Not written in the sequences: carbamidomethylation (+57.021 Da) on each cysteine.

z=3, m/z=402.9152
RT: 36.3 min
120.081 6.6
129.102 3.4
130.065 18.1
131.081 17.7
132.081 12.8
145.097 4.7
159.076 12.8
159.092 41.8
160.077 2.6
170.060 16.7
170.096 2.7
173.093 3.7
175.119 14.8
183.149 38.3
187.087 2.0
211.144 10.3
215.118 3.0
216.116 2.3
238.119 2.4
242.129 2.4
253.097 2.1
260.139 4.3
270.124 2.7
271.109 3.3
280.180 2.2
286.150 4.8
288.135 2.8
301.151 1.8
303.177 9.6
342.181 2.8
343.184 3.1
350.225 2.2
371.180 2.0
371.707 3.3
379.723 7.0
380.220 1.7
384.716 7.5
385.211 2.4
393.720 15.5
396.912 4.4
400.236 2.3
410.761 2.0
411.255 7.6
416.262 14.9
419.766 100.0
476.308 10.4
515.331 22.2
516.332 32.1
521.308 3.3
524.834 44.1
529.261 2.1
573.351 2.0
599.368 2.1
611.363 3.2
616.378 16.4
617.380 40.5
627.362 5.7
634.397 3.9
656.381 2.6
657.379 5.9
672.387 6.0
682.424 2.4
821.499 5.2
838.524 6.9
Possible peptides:
* GTPIPLSRPLR 90%
PTMs: none
Molecular formula: C54H95N17O14
Cleavages seen: 4 of 10
Species: Dicentrarchus labrax
Residues the ladder does not order: G1-T2, P5-L10
Peak identities:
419.766	y7 2+
524.834	y9 2+
183.149	internal PI-CO
131.081	a2
175.119	y1
159.076	b2
476.308	y8 2+
211.144	internal PI
411.255	y7-NH3 2+
838.524	y7
821.499	y7-NH3
396.912	parent-H2O 3+
611.363	y5-NH3
238.119	b3-H2O
350.225	y9 3+
410.761	y7-H2O 2+

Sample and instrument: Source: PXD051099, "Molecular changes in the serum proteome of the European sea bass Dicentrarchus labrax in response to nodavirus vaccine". Source organism: Dicentrarchus labrax. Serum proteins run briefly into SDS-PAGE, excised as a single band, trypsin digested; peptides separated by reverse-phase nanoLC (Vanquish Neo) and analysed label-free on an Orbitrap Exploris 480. Sample conditions: material: blood serum. Proteins were cut into peptides with trypsin. Measurements were performed with Orbitrap Exploris 480 as the instrument.